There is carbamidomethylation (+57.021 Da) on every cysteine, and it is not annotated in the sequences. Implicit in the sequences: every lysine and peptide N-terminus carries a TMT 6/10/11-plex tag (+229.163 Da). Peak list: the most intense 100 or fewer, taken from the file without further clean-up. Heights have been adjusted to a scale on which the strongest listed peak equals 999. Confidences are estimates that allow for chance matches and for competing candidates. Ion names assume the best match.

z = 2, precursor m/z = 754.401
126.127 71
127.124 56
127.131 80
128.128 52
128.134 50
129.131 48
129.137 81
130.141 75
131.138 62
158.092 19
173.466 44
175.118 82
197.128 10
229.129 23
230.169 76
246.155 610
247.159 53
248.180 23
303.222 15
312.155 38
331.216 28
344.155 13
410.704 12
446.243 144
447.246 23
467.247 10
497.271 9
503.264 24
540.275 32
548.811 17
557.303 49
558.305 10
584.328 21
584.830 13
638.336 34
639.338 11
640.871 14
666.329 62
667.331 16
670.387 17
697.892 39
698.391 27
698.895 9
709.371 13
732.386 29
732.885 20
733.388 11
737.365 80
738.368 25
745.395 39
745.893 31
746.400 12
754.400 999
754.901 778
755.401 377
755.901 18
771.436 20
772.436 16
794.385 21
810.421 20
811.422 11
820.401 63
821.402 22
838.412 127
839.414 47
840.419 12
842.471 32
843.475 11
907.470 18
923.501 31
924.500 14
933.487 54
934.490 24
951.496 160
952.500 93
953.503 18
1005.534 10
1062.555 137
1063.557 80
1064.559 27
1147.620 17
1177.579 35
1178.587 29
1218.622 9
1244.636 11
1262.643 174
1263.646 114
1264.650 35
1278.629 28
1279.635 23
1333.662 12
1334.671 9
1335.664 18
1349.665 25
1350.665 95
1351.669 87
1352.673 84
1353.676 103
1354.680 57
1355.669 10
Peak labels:
754.400: precursor++
754.901: precursor++ isotope
246.155: y2
755.401: precursor++ 2nd isotope
1262.643: b10
951.496: b7
446.243: b2
1062.555: y10
838.412: b6
1263.646: b10 isotope
952.500: b7 isotope
175.118: y1
129.137: reporter ion
1063.557: y10 isotope
737.365: b5
127.131: reporter ion
230.169: intact tag
130.141: reporter ion
126.127: reporter ion
820.401: b6-H2O
131.138: reporter ion
666.329: b4
127.124: reporter ion
933.487: b7-H2O
247.159: y2 isotope
128.128: reporter ion
128.134: reporter ion
557.303: y5
129.131: reporter ion
839.414: b6 isotope
745.395: precursor-H2O++
312.155: int PVD
1177.579: y11
1264.650: b10 2nd isotope
638.336: a4
540.275: y5-NH3
842.471: y8
923.501: a7
745.893: precursor-H2O++ isotope
1178.587: y11 isotope
331.216: b1
1064.559: y10 2nd isotope
738.368: b5 isotope
934.490: b7-H2O isotope
503.264: b3
229.129: y2-NH3
447.246: b2 isotope
821.402: b6-H2O isotope
771.436: y7
810.421: a6
158.092: y1-NH3
953.503: b7 2nd isotope
755.901: precursor++ 3rd isotope
670.387: y6
1147.620: b9
667.331: b4 isotope
772.436: y7 isotope
303.222: a1
924.500: a7 isotope
709.371: a5
344.155: y3-NH3
746.400: precursor-H2O++ 2nd isotope
840.419: b6 2nd isotope
639.338: a4 isotope
843.475: y8 isotope
1244.636: b10-H2O
811.422: a6 isotope
558.305: y5 isotope
1005.534: y9
197.128: int PV
Plausible peptides:
- TDGYATLPVDAR (prob. 99%)
Elemental formula: C63[13C]4H107N16[15N]O22 | Calculated mass: 1506.7881 Da | Species: Chaetomium thermophilum | Precursor neutral mass: 1506.787 Da

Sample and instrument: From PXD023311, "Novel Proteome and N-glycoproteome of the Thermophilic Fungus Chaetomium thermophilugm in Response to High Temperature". Taxonomy: Thermochaetoides thermophila. Experimental condition: strain: CGMCC 3.17990; material: mycelium; medium: CCM medium; time: 3 days growth; temperature: 30, 50 and 55 °C mixed in one TMT set; fraction: 12. Proteolytic enzyme: trypsin. How were the spectra acquired? On Q Exactive Plus, using HCD.